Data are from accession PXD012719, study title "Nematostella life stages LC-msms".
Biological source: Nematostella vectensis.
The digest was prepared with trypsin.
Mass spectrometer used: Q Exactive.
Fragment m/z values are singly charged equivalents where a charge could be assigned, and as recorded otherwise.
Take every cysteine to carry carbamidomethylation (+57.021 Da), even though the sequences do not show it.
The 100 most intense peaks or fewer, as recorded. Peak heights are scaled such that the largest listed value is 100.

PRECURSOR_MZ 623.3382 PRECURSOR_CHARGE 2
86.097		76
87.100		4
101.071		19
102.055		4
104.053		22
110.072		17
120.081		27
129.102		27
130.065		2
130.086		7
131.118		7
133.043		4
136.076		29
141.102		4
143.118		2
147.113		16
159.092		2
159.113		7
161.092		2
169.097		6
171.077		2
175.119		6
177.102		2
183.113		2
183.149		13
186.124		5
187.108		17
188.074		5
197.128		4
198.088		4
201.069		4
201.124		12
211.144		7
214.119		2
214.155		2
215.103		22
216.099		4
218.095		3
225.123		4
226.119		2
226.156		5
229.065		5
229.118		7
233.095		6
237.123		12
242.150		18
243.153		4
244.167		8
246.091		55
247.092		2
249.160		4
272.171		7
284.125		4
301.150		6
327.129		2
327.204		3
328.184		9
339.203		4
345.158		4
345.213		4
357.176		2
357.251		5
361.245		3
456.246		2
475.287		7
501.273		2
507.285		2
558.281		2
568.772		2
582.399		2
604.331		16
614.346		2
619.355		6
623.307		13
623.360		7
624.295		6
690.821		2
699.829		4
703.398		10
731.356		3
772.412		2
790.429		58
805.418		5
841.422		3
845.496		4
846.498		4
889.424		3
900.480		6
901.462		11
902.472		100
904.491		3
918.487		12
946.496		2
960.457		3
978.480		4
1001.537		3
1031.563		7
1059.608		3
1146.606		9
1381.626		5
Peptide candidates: {"VDLQSVENTLK": "99%"}
Mods: none; Theoretical neutral mass: 1244.6612 Da; Mass error: +0.5 ppm; Explained intensity: 38%; Residues whose order the peaks leave open: T9-L10
Fragment ions: 86.097 -> immonium L/I | 87.100 -> immonium L/I M+1 | 101.071 -> immonium Q | 102.055 -> immonium E | 129.102 -> y1-H2O | 130.086 -> y1-NH3 | 147.113 -> y1 | 187.108 -> a2 | 215.103 -> b2 | 328.184 -> b3 | 357.176 -> internal DLQ | 361.245 -> y3 | 456.246 -> b4 | 475.287 -> y4 | 507.285 -> y9-H2O^2 | 604.331 -> y5 | 703.398 -> y6 | 790.429 -> y7 | 900.480 -> y8-H2O | 901.462 -> y8-NH3 | 918.487 -> y8 | 1031.563 -> y9 | 1146.606 -> y10